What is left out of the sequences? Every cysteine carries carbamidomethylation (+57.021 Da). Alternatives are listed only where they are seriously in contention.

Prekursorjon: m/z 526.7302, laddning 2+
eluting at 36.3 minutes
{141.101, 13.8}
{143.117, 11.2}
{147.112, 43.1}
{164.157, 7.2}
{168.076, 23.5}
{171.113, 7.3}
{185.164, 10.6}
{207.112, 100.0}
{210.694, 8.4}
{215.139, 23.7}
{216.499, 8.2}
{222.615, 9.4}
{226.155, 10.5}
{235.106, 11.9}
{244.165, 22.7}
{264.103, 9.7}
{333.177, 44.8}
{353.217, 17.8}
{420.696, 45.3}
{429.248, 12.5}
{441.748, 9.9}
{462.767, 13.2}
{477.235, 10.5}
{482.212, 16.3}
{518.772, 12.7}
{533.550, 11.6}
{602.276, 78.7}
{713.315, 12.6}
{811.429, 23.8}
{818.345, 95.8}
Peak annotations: y1 147.11, a2 207.11, b2 235.11, y3 333.18, y9-H2O++ 482.21, y6 602.28, y7-H2O 713.32, y8 818.35
Candidate: AYSEGPDGEK
ID confidence: 0.90
Modifications: none
Chemical formula: C44H65N11O19
Calculated monoisotopic mass: 1051.4458 Da
Precursor mass error: +0.0 ppm
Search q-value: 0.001
Protein: Putative transcriptional regulator (Bd3465, Q6MHS5)
Position in protein: 170-179
Taxon: Bdellovibrio bacteriovorus
Observed mass: 1051.446 Da
Order not fixed by the main ion series: A1-Y2, S3-E4, G5-D7, G8-E9

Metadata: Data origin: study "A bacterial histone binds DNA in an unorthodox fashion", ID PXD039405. Sample details: organism: Bdellovibrio bacteriovorus; material: cells; extract: whole cell extract; method: Q Exactive, HCD, 120 min gradient. Enzyme used for proteolysis: trypsin. Fragmentation = HCD.